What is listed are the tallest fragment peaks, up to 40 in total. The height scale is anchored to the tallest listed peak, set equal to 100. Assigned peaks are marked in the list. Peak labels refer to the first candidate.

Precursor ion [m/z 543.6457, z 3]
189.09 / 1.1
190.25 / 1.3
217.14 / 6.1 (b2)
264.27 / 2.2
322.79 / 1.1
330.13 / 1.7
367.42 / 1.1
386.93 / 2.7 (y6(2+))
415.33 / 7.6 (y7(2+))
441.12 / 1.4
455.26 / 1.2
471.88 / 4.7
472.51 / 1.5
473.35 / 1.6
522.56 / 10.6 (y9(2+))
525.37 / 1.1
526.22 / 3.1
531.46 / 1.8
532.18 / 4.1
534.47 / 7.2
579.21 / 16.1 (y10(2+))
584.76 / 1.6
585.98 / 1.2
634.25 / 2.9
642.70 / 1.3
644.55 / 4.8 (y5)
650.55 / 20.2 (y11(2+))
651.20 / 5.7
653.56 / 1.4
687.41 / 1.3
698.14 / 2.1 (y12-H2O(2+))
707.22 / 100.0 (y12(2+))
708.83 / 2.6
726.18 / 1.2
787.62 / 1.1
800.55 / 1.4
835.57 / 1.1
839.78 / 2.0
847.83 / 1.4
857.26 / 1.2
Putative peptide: SELE[Methyl]LTLGKLEQVR
Confidence in the match: fairly confident
Share of listed intensity explained: 73% | Backbone bonds with an ion: 7 of 13 | Taxon: Homo sapiens | Precursor neutral mass: 1627.915 Da

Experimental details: Species of origin: Homo sapiens. Conditions of this sample: strain: MCF-7; material: cells; extract: immunoprecipitate, in-gel trypsin digest. Proteins were proteolysed with trypsin. The fragment scans are low resolution (about ±0.5 m/z).